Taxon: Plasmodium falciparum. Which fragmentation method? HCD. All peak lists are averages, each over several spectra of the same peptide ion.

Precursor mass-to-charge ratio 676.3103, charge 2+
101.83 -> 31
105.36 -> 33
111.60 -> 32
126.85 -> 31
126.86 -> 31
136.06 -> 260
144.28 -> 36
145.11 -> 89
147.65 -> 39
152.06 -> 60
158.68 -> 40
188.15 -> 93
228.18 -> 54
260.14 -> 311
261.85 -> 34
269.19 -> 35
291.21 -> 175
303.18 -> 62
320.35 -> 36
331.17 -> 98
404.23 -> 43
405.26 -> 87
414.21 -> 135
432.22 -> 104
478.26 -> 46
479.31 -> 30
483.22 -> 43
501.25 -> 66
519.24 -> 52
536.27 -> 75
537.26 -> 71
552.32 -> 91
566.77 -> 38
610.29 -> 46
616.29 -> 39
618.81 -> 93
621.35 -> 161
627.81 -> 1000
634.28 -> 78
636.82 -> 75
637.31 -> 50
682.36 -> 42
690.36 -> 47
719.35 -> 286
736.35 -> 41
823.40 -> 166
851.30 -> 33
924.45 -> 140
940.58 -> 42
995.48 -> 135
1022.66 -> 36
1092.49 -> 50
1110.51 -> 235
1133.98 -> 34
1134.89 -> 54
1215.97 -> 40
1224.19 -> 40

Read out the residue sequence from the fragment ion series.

The precursor ion (m/z 676.3103, charge 2+) has a neutral mass of 1350.606 Da.

Starting from water plus a proton (19.018), the y series reads from the C-terminus:
y1 291.21: +272.19 = K(+144.10)
y2 405.26: +114.05 = N
y3 552.32: +147.06 = F
y(n) 1092.49: +540.17 = a gap (residues unknown)
Spacing between the final y ion and MH+: 259.12 = D with the terminal +144.10

From the N-terminus, the b series, with one proton (1.007) as its origin:
b1 260.14: +259.13 = D with the terminal +144.10
b2 331.17: +71.03 = A
b3 432.22: +101.05 = T
b4 519.24: +87.02 = S

Given the precursor mass, the b ion at 519.24 and the y ion at 552.32 break bonds that are 281.06 apart: a gap (residues unknown)

Putting the steps together: [+144.1021]-DATS[281.06 Da]FNK[+144.1021]. This is not a full sequence.

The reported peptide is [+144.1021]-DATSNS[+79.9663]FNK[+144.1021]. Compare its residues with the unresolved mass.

281.06 = NS[+79.9663] (calculated 281.041)
The peptide's calculated mass is 1350.606 Da.

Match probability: 95%
Explained peaks: 291.21: y1 | 405.26: y2 | 552.32: y3 | 1092.49: y8 | 260.14: b1 | 331.17: b2 | 432.22: b3 | 519.24: b4 | 621.35: y4-H3PO4 | 414.21: b3-H2O | 501.25: b4-H2O | 303.18: a2 | 404.23: a3 | 145.11: tag ion